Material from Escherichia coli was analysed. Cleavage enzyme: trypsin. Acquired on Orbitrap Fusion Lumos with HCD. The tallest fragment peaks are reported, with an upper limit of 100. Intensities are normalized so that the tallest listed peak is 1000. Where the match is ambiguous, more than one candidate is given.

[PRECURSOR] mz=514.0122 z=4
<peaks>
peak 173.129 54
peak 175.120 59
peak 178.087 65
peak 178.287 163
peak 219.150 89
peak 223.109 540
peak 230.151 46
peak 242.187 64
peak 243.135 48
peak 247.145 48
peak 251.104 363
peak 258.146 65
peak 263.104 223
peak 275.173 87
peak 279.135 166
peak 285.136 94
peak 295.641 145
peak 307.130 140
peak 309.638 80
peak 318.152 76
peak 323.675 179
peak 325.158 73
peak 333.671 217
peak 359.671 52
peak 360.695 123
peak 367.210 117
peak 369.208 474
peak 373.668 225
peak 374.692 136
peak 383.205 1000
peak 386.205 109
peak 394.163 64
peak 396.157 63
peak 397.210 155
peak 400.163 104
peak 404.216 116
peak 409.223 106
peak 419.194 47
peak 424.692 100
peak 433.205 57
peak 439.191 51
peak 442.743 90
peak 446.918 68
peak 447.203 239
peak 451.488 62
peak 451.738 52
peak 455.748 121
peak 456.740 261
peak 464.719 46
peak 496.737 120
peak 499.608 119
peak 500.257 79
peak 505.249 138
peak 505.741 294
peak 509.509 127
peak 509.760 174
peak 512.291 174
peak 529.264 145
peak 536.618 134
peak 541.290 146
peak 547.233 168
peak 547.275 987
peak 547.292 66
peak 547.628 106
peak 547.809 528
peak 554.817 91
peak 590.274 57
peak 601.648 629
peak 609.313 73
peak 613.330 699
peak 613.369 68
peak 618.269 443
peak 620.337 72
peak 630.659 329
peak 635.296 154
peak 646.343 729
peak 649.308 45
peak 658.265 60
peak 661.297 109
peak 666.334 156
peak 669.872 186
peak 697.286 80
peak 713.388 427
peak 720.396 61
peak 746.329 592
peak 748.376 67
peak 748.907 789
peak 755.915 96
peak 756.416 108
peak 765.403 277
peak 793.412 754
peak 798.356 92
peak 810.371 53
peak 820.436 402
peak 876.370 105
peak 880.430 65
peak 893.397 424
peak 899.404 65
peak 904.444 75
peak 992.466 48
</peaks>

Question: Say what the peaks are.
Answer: y1 (175.120), a2 (223.109), b2 (251.104), int(SYE[+14.0157]) (394.163), b3-H2O (396.157), y10+++ (409.223), y11+++ (446.918), y15++++ (451.488), y15++++ 13C (451.738), y7++ (455.748), y13+++ (499.608), prec-H2O++++ (509.509), prec-NH3++++ (509.760), y8++ (512.291), y14+++ (547.292), y14+++ 13C (547.628), y9++ (547.809), y15+++ (601.648), y10++ (613.330), y16+++ (630.659), y11++ (669.872), b6-H2O (697.286), y12++ (713.388), y13++ (748.907), b7-H2O (810.371), y14++ (820.436)

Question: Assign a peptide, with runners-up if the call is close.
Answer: YSYE[+14.0157]ASLMALHDRDVIR [0.90]